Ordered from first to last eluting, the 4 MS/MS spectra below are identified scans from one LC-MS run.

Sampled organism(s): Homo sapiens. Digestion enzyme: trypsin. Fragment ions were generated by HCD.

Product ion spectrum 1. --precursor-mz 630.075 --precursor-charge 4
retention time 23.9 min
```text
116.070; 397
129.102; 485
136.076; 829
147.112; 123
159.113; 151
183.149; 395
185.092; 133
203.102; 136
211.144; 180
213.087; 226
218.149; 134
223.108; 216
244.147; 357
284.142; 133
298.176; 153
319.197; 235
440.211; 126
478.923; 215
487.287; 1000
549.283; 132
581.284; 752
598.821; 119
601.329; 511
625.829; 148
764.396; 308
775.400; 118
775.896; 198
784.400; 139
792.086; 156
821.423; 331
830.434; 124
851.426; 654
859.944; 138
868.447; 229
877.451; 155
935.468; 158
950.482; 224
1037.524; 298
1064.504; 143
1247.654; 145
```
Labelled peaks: 147.112: y1 +K; 218.149: y2 +A; 319.197: y3 +T; 487.287: y5 +PA; 244.147: y5^2; 601.329: y6 +N; 764.396: y7 +Y; 851.426: y8 +S; 1037.524: y10 +SV; 1247.654: y12 +PI; 792.086: y22^3; 784.400: b14^2; 877.451: b16^2 +VS; 129.102: y1-H2O; 213.087: b2-H2O; 775.400: b14-H2O^2; 775.896: b14-NH3^2; 868.447: b16-H2O^2; 116.070: a1; 203.102: a2; 183.149: internal PI-CO; 211.144: internal PI; 298.176: internal PIS; 136.076: imm. Y
Putative peptide: [Acetyl]-TSETKHDTSLKPISVSYNPATAK, very strong, 99%

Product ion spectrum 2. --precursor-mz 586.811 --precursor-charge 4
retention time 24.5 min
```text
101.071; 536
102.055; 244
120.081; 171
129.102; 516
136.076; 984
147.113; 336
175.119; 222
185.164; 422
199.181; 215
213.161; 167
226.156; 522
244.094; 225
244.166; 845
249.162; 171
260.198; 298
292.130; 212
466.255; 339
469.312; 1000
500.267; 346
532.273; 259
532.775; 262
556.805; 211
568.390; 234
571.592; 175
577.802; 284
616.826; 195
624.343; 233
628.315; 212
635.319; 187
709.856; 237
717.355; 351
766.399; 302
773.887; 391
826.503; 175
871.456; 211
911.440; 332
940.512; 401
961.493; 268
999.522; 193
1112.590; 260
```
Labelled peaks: 147.113: y1 +K; 244.166: y2 +P; 469.312: y4 +PK; 568.390: y5 +V; 940.512: y8 +DQE; 129.102: b2^2 +KK; 871.456: b7; 999.522: b8 +Q; 500.267: b8^2; 1112.590: b9 +L; 556.805: b9^2; 226.156: y2-H2O; 244.094: internal NE; 292.130: internal YQ; 101.071: imm. Q; 102.055: imm. E; 136.076: imm. Y
Putative peptide: KKNEELEQLYQDQEVPKPK via the M+1 peak, strong, 90%

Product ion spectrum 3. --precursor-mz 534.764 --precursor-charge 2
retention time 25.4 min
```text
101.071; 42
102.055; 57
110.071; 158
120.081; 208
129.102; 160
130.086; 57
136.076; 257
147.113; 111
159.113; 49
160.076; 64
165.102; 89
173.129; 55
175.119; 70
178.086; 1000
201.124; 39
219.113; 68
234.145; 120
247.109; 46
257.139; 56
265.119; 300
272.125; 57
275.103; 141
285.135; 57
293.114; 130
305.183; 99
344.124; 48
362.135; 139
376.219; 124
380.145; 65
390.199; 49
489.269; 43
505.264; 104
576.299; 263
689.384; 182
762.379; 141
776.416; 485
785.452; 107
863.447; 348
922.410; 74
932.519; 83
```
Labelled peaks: 147.113: y1 +K; 234.145: y2 +S; 305.183: y3 +A; 376.219: y4 +A; 505.264: y5 +E; 576.299: y6 +A; 689.384: y7 +L; 776.416: y8 +S; 863.447: y9 +S; 293.114: b2 +[Acetyl]-YS; 380.145: b3 +S; 922.410: b9; 129.102: y1-H2O; 130.086: y1-NH3; 275.103: b2-H2O; 362.135: b3-H2O; 178.086: a1; 265.119: a2; 173.129: internal SL-CO; 201.124: internal SL; 272.125: internal AEA; 102.055: imm. E; 136.076: imm. Y
Putative peptide: [Acetyl]-YSSLAEAASK, very strong, 99%

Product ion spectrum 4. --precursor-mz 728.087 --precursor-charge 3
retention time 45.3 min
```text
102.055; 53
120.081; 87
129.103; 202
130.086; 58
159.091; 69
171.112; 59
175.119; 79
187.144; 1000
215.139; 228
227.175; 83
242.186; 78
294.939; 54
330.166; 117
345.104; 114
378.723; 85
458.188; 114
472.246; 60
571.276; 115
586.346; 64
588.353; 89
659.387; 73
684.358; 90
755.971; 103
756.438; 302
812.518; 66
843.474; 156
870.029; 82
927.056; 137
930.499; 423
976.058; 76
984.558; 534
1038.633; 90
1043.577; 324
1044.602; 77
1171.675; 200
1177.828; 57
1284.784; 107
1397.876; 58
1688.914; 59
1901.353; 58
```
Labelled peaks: 175.119: y1 +R; 588.353: y5; 659.387: y6 +A; 756.438: y7 +P; 378.723: y7^2; 843.474: y8 +S; 930.499: y9 +S; 1043.577: y10 +L; 1171.675: y11 +K; 586.346: y11^2; 1284.784: y12 +I; 755.971: y14^2 +LL; 812.518: y15^2 +I; 870.029: y16^2 +D; 927.056: y17^2 +N; 984.558: y18^2 +D; 215.139: b2 +TL; 330.166: b3 +D; 472.246: y4-NH3; 976.058: y18-NH3^2; 187.144: a2; 171.112: internal AV; 227.175: internal IL; 242.186: internal IK; 345.104: internal DND; 458.188: internal LDND
Putative peptide: TLDNDILLIKLSSPAVINSR, very strong, 99%